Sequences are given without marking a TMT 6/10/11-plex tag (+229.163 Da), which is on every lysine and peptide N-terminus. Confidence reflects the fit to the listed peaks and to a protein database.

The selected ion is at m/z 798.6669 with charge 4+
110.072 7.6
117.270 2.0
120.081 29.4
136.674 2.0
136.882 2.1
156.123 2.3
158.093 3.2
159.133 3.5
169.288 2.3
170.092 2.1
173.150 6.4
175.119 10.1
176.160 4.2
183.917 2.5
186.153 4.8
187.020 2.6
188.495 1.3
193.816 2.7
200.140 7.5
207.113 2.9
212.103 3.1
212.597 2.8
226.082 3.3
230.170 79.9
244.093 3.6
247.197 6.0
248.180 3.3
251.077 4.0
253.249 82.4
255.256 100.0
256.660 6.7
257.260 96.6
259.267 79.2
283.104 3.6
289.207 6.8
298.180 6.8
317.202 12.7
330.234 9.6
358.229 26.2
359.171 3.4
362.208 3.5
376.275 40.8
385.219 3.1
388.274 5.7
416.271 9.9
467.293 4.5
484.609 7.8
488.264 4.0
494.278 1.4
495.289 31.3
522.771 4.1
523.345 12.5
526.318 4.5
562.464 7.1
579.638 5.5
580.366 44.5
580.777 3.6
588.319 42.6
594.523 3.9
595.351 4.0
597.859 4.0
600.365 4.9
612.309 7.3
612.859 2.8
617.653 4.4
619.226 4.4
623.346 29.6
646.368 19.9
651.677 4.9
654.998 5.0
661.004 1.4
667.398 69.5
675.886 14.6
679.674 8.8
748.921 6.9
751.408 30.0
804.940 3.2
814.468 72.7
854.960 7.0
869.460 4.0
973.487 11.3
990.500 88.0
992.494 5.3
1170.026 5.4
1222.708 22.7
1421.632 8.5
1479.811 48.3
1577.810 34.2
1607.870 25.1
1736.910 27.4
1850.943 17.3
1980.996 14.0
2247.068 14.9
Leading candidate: QHQQGGKQEQENEGNNIFSGFK
Est. probability: 0.99
Could also be: none found
Mods: only the fixed ones
Molecular formula: C129[13C]12H218N37[15N]3O44
Monoisotopic mass: 3190.6364 Da
Precursor error: +0.6 ppm
Intensity explained: 51%
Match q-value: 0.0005
Annotation:
990.500  b13++
230.170  intact tag
814.468  y5+
667.398  y4+
1479.811  b9+
580.366  y3+
376.275  y1+
495.289  b2+
751.408  b4+
623.346  b3+
120.081  imm. F
1736.910  b11+
358.229  b1+
1607.870  b10+
1222.708  b7+
1850.943  b12+
675.886  b8++
523.345  y2+
330.234  a1+
679.674  b14+++
110.072  imm. H
579.638  b11+++
600.365  internal QGGK
467.293  a2+
617.653  b12+++
595.351  a3+
244.093  internal EN
226.082  internal EN-H2O

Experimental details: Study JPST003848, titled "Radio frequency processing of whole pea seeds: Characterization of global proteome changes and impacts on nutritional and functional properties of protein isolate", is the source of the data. The sample was prepared from Lathyrus oleraceus subsp. oleraceus. Recorded for this sample: material: seed protein isolate. Peptides were generated by digestion with trypsin. Measured on Q Exactive.